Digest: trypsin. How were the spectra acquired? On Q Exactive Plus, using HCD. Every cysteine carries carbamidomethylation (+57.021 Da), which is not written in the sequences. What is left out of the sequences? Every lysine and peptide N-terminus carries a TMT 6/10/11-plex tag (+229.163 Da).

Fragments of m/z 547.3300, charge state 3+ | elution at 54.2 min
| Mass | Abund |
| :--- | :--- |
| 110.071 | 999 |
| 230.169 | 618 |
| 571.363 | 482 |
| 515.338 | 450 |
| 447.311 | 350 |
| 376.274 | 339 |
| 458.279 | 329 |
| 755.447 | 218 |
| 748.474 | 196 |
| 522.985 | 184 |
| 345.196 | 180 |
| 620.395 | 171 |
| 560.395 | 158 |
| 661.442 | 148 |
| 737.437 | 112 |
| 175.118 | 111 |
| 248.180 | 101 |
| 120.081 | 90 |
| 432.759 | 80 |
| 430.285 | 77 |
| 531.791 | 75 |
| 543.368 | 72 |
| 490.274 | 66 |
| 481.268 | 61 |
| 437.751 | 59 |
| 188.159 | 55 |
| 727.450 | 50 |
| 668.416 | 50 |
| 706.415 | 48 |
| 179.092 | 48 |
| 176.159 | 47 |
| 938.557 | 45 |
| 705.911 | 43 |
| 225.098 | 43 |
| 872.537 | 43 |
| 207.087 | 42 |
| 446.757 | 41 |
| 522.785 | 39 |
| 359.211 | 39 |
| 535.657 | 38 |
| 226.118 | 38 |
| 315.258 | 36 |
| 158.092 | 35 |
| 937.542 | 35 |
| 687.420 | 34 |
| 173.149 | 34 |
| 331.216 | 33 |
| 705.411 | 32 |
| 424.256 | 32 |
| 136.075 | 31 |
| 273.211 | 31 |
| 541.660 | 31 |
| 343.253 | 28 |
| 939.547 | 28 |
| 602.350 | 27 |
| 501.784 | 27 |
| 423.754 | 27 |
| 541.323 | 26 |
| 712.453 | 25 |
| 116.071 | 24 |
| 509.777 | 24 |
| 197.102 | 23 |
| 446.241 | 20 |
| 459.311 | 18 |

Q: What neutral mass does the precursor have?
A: Taking the proton mass 1.00728 off the m/z and then multiplying by 3 gives 1638.968 Da.

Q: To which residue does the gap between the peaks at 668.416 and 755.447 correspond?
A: They sit 87.031 apart, and that matches serine (S) (residue mass 87.032).

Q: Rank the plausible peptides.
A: DLLPSHSTIAK 99%

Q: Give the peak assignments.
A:
| m/z | ion |
|---|---|
| 110.071 | immonium H |
| 197.102 | internal SH-CO |
| 207.087 | internal SH-H2O |
| 225.098 | internal SH |
| 230.169 | intact tag |
| 345.196 | b1 |
| 376.274 | y1 |
| 430.285 | a2 |
| 437.751 | b6-H2O(2+) |
| 446.757 | b6(2+) |
| 447.311 | y2 |
| 458.279 | b2 |
| 481.268 | b7-H2O(2+) |
| 490.274 | b7(2+) |
| 531.791 | b8-H2O(2+) |
| 541.323 | p-H2O(3+) |
| 541.660 | p-H2O(3+) iso1 |
| 543.368 | a3 |
| 560.395 | y3 |
| 571.363 | b3 |
| 661.442 | y4 |
| 668.416 | b4 |
| 727.450 | a5 |
| 737.437 | b5-H2O |
| 748.474 | y5 |
| 755.447 | b5 |

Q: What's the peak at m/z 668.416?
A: You are looking at b4 at m/z 668.416, which corresponds to the first 4 residues (DLLP), charge 1+.